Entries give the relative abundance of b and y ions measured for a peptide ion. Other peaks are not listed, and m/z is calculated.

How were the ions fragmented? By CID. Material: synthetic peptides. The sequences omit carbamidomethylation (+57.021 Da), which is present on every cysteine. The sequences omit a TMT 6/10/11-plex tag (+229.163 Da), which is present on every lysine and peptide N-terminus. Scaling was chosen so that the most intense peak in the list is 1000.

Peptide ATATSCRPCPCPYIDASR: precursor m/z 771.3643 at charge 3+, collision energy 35
301.2073 ... 20 b1; 333.1881 ... 180 y3; 402.2550 ... 20 b2; 448.2150 ... 20 y4;
473.2921 ... 40 b3; 489.2554 ... 110 b7^2; 537.7818 ... 10 b8^2; 539.7529 ... 20 y9^2;
574.3398 ... 30 b4; 617.7971 ... 20 b9^2; 661.3718 ... 40 b5; 668.2947 ... 10 y11^2;
724.3624 ... 20 y6; 746.3389 ... 150 b11^2; 821.4152 ... 80 y7; 826.3605 ... 20 y13^2;
869.8765 ... 30 y14^2; 876.3969 ... 110 b13^2; 920.4004 ... 40 y15^2; 932.9389 ... 60 b14^2;
955.9189 ... 50 y16^2; 977.5036 ... 20 b7; 981.4459 ... 20 y8; 990.4524 ... 1000 b15^2;
1006.4427 ... 100 y17^2; 1025.9709 ... 50 b16^2; 1069.4869 ... 70 b17^2; 1078.4987 ... 340 y9;
1335.5820 ... 80 y11

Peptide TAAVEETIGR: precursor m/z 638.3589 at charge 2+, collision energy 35
232.1404 ... 48 y2; 288.1610 ... 16 y5^2; 331.2179 ... 323 b1; 345.2245 ... 97 y3;
402.2550 ... 387 b2; 437.7351 ... 48 y8^2; 446.2722 ... 791 y4; 473.2921 ... 532 b3;
572.3605 ... 693 b4; 575.3148 ... 709 y5; 701.4031 ... 1000 b5; 704.3574 ... 274 y6;
803.4258 ... 387 y7; 830.4457 ... 855 b6; 874.4629 ... 516 y8; 931.4934 ... 484 b7;
945.5000 ... 709 y9; 1044.5775 ... 129 b8; 1101.5989 ... 339 b9

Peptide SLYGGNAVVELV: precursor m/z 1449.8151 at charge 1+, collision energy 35
430.2863 ... 30 b2; 593.3496 ... 100 b3; 650.3711 ... 60 b4; 707.3926 ... 50 b5;
821.4355 ... 260 b6; 892.4726 ... 540 b7; 991.5410 ... 890 b8; 1020.5360 ... 10 y10;
1090.6094 ... 740 b9; 1219.6520 ... 1000 b10; 1332.7361 ... 910 b11

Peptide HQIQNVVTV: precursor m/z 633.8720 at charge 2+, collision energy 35
219.1339 ... 30 y2; 318.2024 ... 20 y3; 367.2291 ... 10 b1; 368.7188 ... 10 b4^2;
425.7403 ... 150 b5^2; 475.2745 ... 1000 b6^2; 495.2877 ... 10 b2; 524.8087 ... 960 b7^2;
531.3137 ... 10 y5; 575.3325 ... 910 b8^2; 608.3718 ... 40 b3; 659.3723 ... 10 y6;
736.4304 ... 40 b4; 850.4733 ... 20 b5; 949.5417 ... 110 b6; 1048.6101 ... 80 b7

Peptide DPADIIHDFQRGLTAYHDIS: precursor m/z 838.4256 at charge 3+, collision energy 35
345.1971 ... 130 b1; 471.2198 ... 87 y4; 496.2741 ... 43 b7^2; 553.7876 ... 130 b8^2;
627.3218 ... 130 b9^2; 628.3140 ... 261 b4; 634.2831 ... 87 y5; 704.3544 ... 87 y12^2;
705.3203 ... 43 y6; 741.3980 ... 130 b5; 761.8679 ... 43 y13^2; 769.4017 ... 87 b11^2;
797.9124 ... 174 b12^2; 806.3679 ... 174 y7; 854.4821 ... 304 b6; 904.9783 ... 130 b14^2;
940.4968 ... 435 b15^2; 943.4814 ... 174 y16^2; 976.4734 ... 87 y9; 1022.0285 ... 1000 b16^2;
1085.0398 ... 174 y19^2; 1106.5680 ... 130 b8; 1148.0714 ... 174 b18^2

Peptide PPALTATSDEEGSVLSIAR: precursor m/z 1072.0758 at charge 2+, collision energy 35
359.2401 ... 36 y3; 424.2757 ... 36 b2; 446.2722 ... 96 y4; 495.3128 ... 446 b3;
559.3562 ... 108 y5; 588.2988 ... 12 y11^2; 608.3969 ... 614 b4; 631.8148 ... 24 y12^2;
658.4246 ... 84 y6; 682.3386 ... 24 y13^2; 709.4446 ... 434 b5; 717.8572 ... 24 y14^2;
745.4567 ... 72 y7; 768.3810 ... 24 y15^2; 780.4817 ... 434 b6; 802.4781 ... 904 y8;
824.9230 ... 24 y16^2; 860.4416 ... 36 y17^2; 881.5294 ... 398 b7; 908.9680 ... 48 y18^2;
931.5208 ... 518 y9; 968.5614 ... 205 b8; 1060.5634 ... 832 y10; 1083.5884 ... 1000 b9;
1175.5902 ... 229 y11; 1212.6310 ... 458 b10; 1262.6223 ... 325 y12; 1341.6736 ... 482 b11;
1363.6699 ... 482 y13; 1398.6949 ... 84 b12; 1434.7070 ... 518 y14; 1485.7271 ... 133 b13;
1535.7548 ... 687 y15; 1584.7954 ... 120 b14; 1648.8389 ... 253 y16; 1697.8795 ... 157 b15;
1719.8760 ... 96 y17; 1784.9115 ... 72 b16; 1816.9287 ... 566 y18; 1897.9956 ... 24 b17;
1969.0327 ... 181 b18